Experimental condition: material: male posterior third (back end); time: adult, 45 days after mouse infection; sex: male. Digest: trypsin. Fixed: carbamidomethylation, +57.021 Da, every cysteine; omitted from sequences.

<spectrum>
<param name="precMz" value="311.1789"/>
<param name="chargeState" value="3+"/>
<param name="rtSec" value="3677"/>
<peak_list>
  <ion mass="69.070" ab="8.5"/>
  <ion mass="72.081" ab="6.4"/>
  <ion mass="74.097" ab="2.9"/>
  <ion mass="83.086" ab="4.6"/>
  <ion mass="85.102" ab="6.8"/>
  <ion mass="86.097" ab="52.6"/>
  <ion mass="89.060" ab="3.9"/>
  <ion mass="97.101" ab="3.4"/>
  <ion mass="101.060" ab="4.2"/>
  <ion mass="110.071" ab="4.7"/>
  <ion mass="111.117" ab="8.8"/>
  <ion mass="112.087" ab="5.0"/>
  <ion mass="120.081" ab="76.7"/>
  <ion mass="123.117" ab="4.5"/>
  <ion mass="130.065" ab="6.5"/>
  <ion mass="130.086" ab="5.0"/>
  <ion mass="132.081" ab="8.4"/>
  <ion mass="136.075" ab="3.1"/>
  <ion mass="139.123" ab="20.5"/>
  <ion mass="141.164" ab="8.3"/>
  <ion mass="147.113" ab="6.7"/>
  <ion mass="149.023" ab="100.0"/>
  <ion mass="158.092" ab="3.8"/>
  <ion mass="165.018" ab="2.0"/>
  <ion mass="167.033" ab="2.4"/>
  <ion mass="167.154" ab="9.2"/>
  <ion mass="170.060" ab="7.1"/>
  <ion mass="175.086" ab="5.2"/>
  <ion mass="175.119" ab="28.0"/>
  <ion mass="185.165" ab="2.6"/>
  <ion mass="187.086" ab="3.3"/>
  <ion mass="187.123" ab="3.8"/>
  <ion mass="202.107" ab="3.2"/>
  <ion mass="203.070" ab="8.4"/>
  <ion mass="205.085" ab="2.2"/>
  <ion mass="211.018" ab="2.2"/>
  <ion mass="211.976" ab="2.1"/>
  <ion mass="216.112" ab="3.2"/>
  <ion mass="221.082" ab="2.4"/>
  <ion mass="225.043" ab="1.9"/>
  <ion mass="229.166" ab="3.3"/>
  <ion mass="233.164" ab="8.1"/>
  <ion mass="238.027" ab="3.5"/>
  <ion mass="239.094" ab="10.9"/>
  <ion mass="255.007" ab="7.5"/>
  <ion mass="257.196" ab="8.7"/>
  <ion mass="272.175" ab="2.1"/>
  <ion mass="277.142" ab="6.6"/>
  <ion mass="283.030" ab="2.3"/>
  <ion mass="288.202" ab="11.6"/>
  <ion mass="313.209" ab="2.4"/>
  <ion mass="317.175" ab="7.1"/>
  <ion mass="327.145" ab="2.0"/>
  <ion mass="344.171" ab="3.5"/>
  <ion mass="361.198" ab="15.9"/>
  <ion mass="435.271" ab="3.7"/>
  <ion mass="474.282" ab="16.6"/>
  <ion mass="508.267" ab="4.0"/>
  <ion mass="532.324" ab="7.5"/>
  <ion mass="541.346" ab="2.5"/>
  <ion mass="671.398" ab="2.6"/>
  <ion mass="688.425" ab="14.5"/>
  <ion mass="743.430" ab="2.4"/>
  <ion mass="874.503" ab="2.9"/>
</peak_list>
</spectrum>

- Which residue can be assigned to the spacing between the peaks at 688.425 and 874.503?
  Observed difference: 186.078. Matching residue: tryptophan (W). Residue mass: 186.079.

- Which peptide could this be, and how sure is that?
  {"GWRPFLR": "very strong, 99%"}

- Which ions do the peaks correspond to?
  imm L/I	86.097
imm R-NH3	112.087
imm F	120.081
y1-NH3+	158.092
y1+	175.119
a2+	216.112
y2+	288.202
y3+	435.271
y4+	532.324
y5-NH3+	671.398
y5+	688.425
y6+	874.503

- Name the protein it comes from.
  Putative mitochondrial carrier (G4VHS7), residues 324 to 330.